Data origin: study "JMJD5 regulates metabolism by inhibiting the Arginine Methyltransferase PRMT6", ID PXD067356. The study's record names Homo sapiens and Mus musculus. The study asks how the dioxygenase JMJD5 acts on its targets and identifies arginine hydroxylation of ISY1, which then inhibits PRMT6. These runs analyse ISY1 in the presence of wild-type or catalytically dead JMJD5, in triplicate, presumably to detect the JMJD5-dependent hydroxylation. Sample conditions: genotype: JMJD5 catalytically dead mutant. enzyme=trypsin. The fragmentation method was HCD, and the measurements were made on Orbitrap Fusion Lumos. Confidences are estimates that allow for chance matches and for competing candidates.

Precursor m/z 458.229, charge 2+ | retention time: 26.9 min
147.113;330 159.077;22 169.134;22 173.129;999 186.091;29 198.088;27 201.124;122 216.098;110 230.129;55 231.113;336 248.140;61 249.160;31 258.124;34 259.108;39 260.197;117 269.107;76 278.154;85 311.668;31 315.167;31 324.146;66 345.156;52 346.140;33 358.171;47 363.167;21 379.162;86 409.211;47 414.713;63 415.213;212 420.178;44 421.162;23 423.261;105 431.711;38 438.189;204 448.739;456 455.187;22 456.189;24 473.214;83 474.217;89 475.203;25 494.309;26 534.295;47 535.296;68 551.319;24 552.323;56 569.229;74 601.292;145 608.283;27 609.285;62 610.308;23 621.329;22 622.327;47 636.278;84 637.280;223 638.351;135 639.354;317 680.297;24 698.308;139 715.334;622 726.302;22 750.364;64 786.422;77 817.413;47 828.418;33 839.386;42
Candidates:
#1 EGKWHMK (90%)
Modifications: none | Molecular formula: C41H62N12O10S | Monoisotopic mass: 914.4433 Da | Explained intensity: 12% | Cleavages seen: 4 of 6 | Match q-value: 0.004 | Measured neutral mass: 914.443 Da | Order taken from the database: E1-K3
Fragment ions: {"y1": 147.11, "y2": 278.15, "y3": 415.21, "y4": 601.29, "b3": 315.17, "a2": 159.08}
Looks chimeric with: QFSQYIK, charge 2, m/z 457.24; its peaks: y2 260.20, b3 363.17, y3 423.26, y4 551.32, y5 638.35